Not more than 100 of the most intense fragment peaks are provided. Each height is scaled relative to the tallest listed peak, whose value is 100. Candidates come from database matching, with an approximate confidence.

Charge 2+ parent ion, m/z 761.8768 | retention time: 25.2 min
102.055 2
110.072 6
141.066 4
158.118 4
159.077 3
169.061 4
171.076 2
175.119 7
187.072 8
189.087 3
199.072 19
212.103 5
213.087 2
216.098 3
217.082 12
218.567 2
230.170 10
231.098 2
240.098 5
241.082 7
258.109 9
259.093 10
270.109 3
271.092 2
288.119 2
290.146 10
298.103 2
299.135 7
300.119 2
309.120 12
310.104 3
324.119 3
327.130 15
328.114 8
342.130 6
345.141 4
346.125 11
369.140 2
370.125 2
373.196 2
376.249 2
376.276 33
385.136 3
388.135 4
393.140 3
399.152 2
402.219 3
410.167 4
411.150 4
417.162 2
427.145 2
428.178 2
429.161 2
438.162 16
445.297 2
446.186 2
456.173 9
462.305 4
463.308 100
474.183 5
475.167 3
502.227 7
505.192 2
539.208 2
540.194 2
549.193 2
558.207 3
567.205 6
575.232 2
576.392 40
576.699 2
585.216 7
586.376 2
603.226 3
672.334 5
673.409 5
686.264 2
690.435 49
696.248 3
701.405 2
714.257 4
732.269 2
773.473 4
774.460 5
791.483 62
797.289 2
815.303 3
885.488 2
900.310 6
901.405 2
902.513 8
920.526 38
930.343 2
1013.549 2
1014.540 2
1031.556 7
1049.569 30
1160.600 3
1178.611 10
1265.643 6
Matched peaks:
m/z 376.276: y1+
m/z 463.308: y2+
m/z 576.392: y3+
m/z 690.435: y4+
m/z 791.483: y5+
m/z 920.526: y6+
m/z 1049.569: y7+
m/z 1178.611: y8+
m/z 1265.643: y9+
m/z 187.072: b2+
m/z 258.109: b3+
m/z 345.141: b4+
m/z 474.183: b5+
m/z 603.226: b6+
m/z 732.269: b7+
m/z 445.297: y2-H2O+
m/z 673.409: y4-NH3+
m/z 773.473: y5-H2O+
m/z 774.460: y5-NH3+
m/z 902.513: y6-H2O+
m/z 1031.556: y7-H2O+
m/z 1160.600: y8-H2O+
m/z 169.061: b2-H2O+
m/z 240.098: b3-H2O+
m/z 327.130: b4-H2O+
m/z 456.173: b5-H2O+
m/z 585.216: b6-H2O+
m/z 714.257: b7-H2O+
m/z 815.303: b8-H2O+
m/z 102.055: a1+
m/z 159.077: a2+
m/z 446.186: a5+
m/z 575.232: a6+
m/z 189.087: internal-SE-CO
m/z 199.072: internal-SE-H2O
m/z 213.087: internal-ET-H2O
m/z 216.098: internal-TN
m/z 217.082: internal-SE
m/z 231.098: internal-ET
m/z 241.082: internal-EE-H2O
m/z 259.093: internal-EE
m/z 270.109: internal-ASE-H2O
m/z 288.119: internal-ASE
m/z 328.114: internal-SEE-H2O
m/z 346.125: internal-SEE
m/z 370.125: internal-EEE-H2O
m/z 388.135: internal-EEE
m/z 417.162: internal-ASEE
m/z 475.167: internal-SEEE
m/z 230.170: tag ion
Sequence: EGASEEETNLSK(+229.16) (99%)
Formula: C59[13C]4H104N15[15N]O27
Error: +1.9 ppm
Cleavages seen: 10 of 11
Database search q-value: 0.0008
From protein: Carboxylesterase 1C (Ces1c, P23953)
Order not fixed by the main ion series: E1-G2

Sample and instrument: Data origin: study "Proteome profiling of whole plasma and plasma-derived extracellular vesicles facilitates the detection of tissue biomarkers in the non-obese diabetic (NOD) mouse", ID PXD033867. This one is from Mus musculus. Plasma from pre-diabetic NOD mice (a type 1 diabetes model) was profiled as whole depleted plasma and as plasma-derived extracellular vesicle fractions. The aim was to test whether parallel analysis increases proteome depth and helps find tissue-enriched proteins. Sample conditions: strain: NOD; fraction: HiRIEF fraction 01. The proteins had been digested by trypsin. Precursors were fragmented using HCD; instrument: Q Exactive HF.